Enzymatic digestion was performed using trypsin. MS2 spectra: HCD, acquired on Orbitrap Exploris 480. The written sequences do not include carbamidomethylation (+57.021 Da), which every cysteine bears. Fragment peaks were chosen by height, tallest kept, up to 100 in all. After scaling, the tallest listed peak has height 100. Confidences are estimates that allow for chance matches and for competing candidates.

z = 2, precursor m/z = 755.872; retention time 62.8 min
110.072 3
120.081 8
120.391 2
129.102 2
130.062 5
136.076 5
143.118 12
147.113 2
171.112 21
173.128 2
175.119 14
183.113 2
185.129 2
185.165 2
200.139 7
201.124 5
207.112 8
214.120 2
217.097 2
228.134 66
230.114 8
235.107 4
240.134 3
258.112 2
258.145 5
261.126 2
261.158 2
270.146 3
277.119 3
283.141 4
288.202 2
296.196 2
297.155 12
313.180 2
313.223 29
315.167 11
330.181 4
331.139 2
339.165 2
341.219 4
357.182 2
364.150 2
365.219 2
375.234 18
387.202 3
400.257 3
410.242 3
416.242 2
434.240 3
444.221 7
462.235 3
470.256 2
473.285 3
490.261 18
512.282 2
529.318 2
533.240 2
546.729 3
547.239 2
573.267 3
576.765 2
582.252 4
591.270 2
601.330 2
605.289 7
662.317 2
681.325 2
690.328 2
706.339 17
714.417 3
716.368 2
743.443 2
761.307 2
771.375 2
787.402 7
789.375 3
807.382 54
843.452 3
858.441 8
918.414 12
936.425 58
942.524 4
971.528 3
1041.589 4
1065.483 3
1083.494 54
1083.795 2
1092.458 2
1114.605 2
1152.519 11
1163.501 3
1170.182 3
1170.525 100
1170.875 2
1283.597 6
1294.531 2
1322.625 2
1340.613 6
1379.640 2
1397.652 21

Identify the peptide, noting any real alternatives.
IGGLSFETTDDSLR
Confidence: high

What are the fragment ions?
imm F: 120.081
a2+: 143.118
b2+: 171.112
internal LS-CO: 173.128
y1+: 175.119
internal LS-H2O: 183.113
a3+: 200.139
internal LS: 201.124
internal SF-CO: 207.112
internal SF-H2O: 217.097
b3+: 228.134
internal SF: 235.107
internal GLS-H2O: 240.134
internal GLS: 258.145
internal FE: 277.119
y2+: 288.202
a4+: 313.223
internal GGLS: 315.167
b4+: 341.219
internal SFE: 364.150
y3+: 375.234
b5-H2O+: 410.242
y4+: 490.261
y9-H2O++: 533.240
y10-H2O++: 576.765
y5+: 605.289
y13-H2O++: 690.328
y6+: 706.339
b8-H2O+: 787.402
y7-H2O+: 789.375
y7+: 807.382
y8-H2O+: 918.414
y8+: 936.425
y9-H2O+: 1065.483
y9+: 1083.494
y10-H2O+: 1152.519
y10+: 1170.525
y11+: 1283.597
y12-H2O+: 1322.625
y13-H2O+: 1379.640
y13+: 1397.652